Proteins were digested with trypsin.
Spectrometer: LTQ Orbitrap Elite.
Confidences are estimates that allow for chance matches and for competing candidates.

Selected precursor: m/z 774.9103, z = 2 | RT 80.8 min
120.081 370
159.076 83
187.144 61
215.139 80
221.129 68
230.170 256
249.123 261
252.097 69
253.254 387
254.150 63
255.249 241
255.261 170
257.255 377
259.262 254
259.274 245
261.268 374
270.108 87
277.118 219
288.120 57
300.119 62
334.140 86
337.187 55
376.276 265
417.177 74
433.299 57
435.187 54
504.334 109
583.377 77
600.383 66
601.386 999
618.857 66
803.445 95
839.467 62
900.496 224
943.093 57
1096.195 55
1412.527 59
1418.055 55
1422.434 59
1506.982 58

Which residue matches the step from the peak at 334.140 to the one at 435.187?
The peaks are 101.047 apart, matching threonine (T) with residue mass 101.048.

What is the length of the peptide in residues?
Residue count: 12.

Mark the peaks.
376.276 y1 +K(tmt), 504.334 y2 +Q, 601.386 y3 +P, 803.445 y5 +SD, 900.496 y6 +P, 277.118 b2 +FE, 334.140 b3 +G, 435.187 b4 +T, 583.377 y3-H2O, 417.177 b4-H2O, 249.123 a2, 159.076 internal-GT, 187.144 internal-TL-CO, 215.139 internal-TL, 270.108 internal-EGT-H2O, 288.120 internal-EGT, 300.119 internal-PSD, 120.081 immonium F, 230.170 tag ion

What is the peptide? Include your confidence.
FEGTLTPSDPQK(tmt)
P(correct): 99%

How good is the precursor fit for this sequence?
Taking 774.9090 as the calculated m/z, the error equals +1.7 ppm.

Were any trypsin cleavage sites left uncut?
None present.

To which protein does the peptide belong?
Probable aminopeptidase NPEPL1 (MGAL_10B055166, A0A8B6E1B2), residues 39 to 50.

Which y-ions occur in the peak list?
y1, y2, y3, y5 and y6.